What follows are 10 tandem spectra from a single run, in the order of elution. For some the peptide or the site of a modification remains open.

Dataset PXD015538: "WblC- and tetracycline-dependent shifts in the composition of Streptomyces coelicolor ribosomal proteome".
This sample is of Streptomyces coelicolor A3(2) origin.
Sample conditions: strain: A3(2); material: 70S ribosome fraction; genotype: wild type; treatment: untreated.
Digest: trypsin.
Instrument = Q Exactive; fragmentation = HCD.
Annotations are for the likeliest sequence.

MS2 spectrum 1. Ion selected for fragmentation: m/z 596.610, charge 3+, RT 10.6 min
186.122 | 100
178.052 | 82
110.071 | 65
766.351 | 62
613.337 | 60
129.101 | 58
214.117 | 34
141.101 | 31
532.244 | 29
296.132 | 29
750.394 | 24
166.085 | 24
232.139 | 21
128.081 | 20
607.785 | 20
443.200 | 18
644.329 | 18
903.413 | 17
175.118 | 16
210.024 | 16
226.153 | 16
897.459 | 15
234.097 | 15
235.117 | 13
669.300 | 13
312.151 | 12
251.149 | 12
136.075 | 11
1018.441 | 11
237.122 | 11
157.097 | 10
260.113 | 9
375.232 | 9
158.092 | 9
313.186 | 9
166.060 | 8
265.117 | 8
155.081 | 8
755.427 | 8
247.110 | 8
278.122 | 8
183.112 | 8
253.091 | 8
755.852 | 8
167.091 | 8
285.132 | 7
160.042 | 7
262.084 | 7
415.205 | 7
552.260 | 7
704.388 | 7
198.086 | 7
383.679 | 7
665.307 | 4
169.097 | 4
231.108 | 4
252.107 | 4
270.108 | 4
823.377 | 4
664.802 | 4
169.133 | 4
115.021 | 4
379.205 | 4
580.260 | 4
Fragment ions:
mz,ion
175.118,y1
232.139,y2
532.244,y6
669.300,y7
766.351,y8
383.679,y8^2
903.413,y9
1018.441,y10
607.785,y12^2
664.802,y13^2
214.117,b2
313.186,b3
158.092,y1-NH3
443.200,y9-H2O^2
186.122,a2
252.107,internal HGG
312.151,internal PVD
110.071,H immonium
665.307,y13^2 13C
Proposed peptide: (cam)-GVVM(ox)NPVDHPHGGGEGR [70%]

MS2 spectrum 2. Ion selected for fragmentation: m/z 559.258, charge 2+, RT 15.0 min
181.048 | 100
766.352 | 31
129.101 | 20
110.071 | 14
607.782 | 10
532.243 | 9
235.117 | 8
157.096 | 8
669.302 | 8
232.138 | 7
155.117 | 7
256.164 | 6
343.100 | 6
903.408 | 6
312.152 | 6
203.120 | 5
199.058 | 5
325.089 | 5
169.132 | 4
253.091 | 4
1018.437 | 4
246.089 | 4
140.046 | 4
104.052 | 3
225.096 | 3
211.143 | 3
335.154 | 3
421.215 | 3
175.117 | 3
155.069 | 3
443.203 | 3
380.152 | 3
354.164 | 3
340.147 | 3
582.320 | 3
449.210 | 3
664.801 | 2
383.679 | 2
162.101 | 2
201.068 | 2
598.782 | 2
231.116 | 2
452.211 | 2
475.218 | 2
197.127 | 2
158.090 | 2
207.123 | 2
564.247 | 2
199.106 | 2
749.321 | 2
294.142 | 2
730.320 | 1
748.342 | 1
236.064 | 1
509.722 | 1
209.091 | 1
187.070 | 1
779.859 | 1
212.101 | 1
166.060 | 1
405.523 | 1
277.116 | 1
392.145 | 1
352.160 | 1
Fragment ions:
mz,ion
175.117,y1
232.138,y2
475.218,y5
532.243,y6
669.302,y7
335.154,y7^2
766.352,y8
383.679,y8^2
903.408,y9
452.211,y9^2
1018.437,y10
509.722,y10^2
352.160,b3
449.210,b4
158.090,y1-NH3
748.342,y8-H2O
749.321,y8-NH3
443.203,y9-H2O^2
421.215,a4
110.071,H immonium
Proposed peptide: VDHPHGGGEGR [99%]

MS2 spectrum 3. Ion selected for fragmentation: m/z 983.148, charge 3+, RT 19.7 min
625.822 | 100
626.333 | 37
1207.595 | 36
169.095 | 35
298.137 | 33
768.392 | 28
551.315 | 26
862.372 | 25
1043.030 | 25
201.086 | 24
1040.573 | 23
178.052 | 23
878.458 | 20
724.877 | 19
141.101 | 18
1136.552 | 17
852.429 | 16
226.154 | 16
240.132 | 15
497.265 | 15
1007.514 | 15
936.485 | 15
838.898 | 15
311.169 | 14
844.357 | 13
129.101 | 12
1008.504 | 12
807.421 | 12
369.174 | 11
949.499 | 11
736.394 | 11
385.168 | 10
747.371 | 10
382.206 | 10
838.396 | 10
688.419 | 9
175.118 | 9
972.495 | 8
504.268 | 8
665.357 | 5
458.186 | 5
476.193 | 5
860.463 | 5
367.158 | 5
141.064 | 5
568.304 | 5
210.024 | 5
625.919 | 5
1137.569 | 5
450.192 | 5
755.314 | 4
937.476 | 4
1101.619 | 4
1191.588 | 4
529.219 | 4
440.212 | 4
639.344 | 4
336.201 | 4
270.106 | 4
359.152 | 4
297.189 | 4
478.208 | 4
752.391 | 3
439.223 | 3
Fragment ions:
mz,ion
478.208,y5
862.372,y9
226.154,b2
768.392,b7
936.485,b9
1007.514,b10
504.268,b10^2
1136.552,b11
1207.595,b12
752.391,b15^2
852.429,b17^2
1043.030,b22^2
1191.588,b25^2
201.086,y2-H2O
359.152,y4-H2O
844.357,y9-H2O
336.201,b3-H2O
169.095,b3-NH3^2
240.132,internal APA
297.189,internal APK
298.137,internal EAP
311.169,internal APAA
369.174,internal PAAE
382.206,internal PAAAA
385.168,internal PAES
440.212,internal PAAEA
497.265,internal PKAEA
Proposed peptide: KPQQQSAPAAEAPKAEAPAAAAPAESTGTEA at M+1 [90%]

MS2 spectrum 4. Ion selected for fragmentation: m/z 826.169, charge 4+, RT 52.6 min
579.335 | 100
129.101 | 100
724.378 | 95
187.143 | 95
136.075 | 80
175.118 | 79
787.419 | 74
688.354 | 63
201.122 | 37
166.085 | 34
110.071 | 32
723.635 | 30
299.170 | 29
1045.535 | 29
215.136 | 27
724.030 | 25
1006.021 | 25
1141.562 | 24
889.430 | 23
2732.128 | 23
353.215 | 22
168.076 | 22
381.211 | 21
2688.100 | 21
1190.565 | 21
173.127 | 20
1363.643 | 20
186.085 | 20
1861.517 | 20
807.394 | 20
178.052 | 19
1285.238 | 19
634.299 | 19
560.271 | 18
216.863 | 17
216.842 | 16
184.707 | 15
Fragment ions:
mz,ion
889.430,y7
560.271,y9^2
1190.565,y10
129.101,y1-H2O
1363.643,y26-NH3^2
787.419,b16-NH3^2
110.071,H immonium
136.075,Y immonium
Proposed peptide: KTNVIAGEAGGITQHIGAYQVATEVNDEERK at M+3 [40%] or KTN(deam)VIAGEAGGITQHIGAYQVATEVNDEERK at M+2 [15%]
The 1 Da shift has two readings: isotope or deamidation.

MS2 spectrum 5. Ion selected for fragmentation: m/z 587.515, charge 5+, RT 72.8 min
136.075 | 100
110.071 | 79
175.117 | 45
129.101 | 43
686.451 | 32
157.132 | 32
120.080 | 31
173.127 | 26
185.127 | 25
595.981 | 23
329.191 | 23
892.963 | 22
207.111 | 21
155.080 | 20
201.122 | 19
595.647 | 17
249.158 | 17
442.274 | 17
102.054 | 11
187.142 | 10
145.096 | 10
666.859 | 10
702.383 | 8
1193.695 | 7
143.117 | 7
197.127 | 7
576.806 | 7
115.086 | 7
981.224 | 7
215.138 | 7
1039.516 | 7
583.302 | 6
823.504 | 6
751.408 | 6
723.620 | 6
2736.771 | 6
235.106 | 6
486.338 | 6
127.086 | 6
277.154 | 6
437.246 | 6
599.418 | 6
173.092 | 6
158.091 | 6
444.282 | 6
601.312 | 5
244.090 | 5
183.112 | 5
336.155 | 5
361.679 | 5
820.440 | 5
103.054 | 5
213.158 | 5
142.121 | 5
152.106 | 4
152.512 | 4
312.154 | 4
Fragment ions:
mz,ion
175.117,y1
486.338,y4
599.418,y5
686.451,y6
823.504,y7
1193.695,y10
751.408,y13^2
892.963,y16^2
595.647,y16^3
215.138,b2
601.312,b6
158.091,y1-NH3
197.127,b2-H2O
583.302,b6-H2O
187.142,a2
127.086,internal PG-CO
145.096,internal TA-CO
155.080,internal PG
173.092,internal TA
173.127,internal VT-CO
183.112,internal VT-H2O
201.122,internal VT
207.111,internal AY-CO
213.158,internal IV
235.106,internal AY
244.090,internal GEG
249.158,internal YI-CO
277.154,internal YI
336.155,internal TAY
437.246,internal HSIV
102.054,E immonium
110.071,H immonium
136.075,Y immonium
595.981,y16^3 13C
Proposed peptide: LTSGIEVTAYIPGEGHNLQEHSIVLVR at M+1 [90%]

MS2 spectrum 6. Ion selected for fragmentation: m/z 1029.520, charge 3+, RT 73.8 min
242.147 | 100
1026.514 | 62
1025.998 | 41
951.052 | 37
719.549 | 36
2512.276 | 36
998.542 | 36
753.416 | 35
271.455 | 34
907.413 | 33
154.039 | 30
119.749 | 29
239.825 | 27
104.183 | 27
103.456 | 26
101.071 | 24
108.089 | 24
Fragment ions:
mz,ion
1026.514,y19^2
242.147,b2
753.416,b8
101.071,Q immonium
Proposed peptide: LQIQAGAANPAPPVGPALGQHGVN(deam)IMEFC(cam)K [25%] or LQIQAGAANPAPPVGPALGQHGVNIMEFC(cam)K at M+1 [15%] or LQIQAGAAN(deam)PAPPVGPALGQHGVNIMEFC(cam)K [10%] or LQIQAGAANPAPPVGPALGQ(deam)HGVNIMEFC(cam)K [5%]
The 1 Da shift has two readings: isotope or deamidation.

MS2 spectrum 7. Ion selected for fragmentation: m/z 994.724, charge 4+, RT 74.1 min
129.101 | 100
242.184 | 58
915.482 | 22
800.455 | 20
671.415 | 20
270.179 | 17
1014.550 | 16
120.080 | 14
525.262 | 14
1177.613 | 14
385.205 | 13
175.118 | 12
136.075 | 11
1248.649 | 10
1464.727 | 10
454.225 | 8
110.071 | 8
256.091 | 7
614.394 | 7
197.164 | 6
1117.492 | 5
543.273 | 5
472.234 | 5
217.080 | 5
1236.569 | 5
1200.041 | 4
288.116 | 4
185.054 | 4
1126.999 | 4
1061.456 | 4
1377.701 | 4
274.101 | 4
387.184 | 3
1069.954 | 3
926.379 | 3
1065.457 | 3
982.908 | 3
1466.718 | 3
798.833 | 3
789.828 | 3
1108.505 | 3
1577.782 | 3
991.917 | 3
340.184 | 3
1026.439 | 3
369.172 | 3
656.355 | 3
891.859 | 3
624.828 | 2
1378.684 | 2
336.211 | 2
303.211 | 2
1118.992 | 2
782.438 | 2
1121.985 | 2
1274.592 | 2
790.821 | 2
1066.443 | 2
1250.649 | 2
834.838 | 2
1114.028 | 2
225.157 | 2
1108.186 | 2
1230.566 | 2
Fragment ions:
mz,ion
175.118,y1
303.211,y2
614.394,y5
671.415,y6
336.211,y6^2
800.455,y7
915.482,y8
1014.550,y9
1177.613,y10
1248.649,y11
624.828,y11^2
1377.701,y12
1464.727,y13
270.179,b2
385.205,b3
472.234,b4
543.273,b5
656.355,b6
1026.439,b19^2
1069.954,b20^2
1200.041,b22^2
782.438,y7-H2O
454.225,b4-H2O
525.262,b5-H2O
1061.456,b20-NH3^2
1117.492,b21-H2O^2
129.101,a1
242.184,a2
217.080,internal TD
256.091,internal DSA-H2O
274.101,internal DSA
288.116,internal TDA
387.184,internal LDSA
110.071,H immonium
120.080,F immonium
136.075,Y immonium
Proposed peptide: (cam)-VLDSAIANAAHNYDHTDADSLFISEAYVDEGPTLKR [70%]

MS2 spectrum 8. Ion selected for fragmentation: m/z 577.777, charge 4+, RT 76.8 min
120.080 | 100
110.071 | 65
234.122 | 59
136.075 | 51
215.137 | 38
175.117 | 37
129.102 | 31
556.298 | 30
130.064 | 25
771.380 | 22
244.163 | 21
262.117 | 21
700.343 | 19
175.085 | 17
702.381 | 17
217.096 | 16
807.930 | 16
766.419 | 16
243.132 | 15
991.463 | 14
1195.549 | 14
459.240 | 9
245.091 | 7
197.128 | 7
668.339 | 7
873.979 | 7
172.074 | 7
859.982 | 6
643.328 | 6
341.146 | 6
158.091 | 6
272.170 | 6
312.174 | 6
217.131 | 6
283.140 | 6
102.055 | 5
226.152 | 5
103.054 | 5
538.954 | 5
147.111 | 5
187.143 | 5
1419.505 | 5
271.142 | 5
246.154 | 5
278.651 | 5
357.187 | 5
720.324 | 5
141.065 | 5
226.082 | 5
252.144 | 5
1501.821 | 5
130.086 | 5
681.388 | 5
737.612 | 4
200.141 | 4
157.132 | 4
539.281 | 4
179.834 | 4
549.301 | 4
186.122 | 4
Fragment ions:
mz,ion
175.117,y1
312.174,y2
459.240,y3
556.298,y4
278.651,y4^2
643.328,y5
700.343,y6
234.122,y6^3
771.380,y7
991.463,y9
1195.549,y11
262.117,b2
158.091,y1-NH3
245.091,b2-NH3
357.187,b3-H2O
215.137,internal LE-CO
243.132,internal LE
102.055,E immonium
110.071,H immonium
120.080,F immonium
136.075,Y immonium
Proposed peptide: NFLELATGEHGFGYAGSPFHR at M+1 [99%]

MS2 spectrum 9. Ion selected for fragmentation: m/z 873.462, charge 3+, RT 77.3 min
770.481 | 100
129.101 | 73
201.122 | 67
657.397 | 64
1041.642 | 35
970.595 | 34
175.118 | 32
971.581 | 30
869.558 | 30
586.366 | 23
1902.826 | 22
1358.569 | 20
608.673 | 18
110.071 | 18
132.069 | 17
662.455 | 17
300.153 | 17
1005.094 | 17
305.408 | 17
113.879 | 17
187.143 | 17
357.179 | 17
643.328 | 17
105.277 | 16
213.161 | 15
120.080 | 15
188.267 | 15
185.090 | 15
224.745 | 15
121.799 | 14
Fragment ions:
mz,ion
175.118,y1
586.366,y5
657.397,y6
770.481,y7
869.558,y8
970.595,y9
1041.642,y10
300.153,b3
201.122,a2
213.161,internal VL
Proposed peptide: EVATKTNDIAGDGTTTATVLAQALVR at M+2 [85%]

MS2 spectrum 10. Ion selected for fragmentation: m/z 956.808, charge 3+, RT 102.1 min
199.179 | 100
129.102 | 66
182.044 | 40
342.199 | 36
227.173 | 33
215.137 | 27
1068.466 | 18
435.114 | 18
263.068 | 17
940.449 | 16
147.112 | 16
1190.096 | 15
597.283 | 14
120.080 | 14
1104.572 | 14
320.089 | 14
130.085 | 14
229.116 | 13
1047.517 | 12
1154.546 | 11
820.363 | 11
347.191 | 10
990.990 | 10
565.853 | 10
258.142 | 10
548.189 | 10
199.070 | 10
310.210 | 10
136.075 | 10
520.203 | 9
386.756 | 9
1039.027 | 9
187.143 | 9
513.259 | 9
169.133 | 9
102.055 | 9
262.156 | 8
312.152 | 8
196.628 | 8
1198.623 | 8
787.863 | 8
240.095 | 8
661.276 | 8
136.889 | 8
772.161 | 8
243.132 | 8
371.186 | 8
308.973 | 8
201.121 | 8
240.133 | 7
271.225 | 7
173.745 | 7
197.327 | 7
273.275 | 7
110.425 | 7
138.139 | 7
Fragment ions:
mz,ion
147.112,y1
347.191,y3
820.363,y7
1068.466,y9
940.449,y16^2
990.990,y17^2
1047.517,y18^2
1190.096,y21^2
227.173,b2
342.199,b3
661.276,b6
129.102,y1-H2O
130.085,y1-NH3
258.142,y2-H2O
1039.027,y18-NH3^2
597.283,b6-CH4SO
199.179,a2
187.143,internal LT-CO
201.121,internal LD-CO
215.137,internal LT
229.116,internal LD
243.132,internal IE
263.068,internal DM(ox)
320.089,internal DM(ox)G
371.186,internal IEQ
435.114,internal DM(ox)GD
102.055,E immonium
120.080,F immonium
Proposed peptide: ILDM(ox)GDLLTLIEQAEKTFSQEEAEK at M+1 [90%]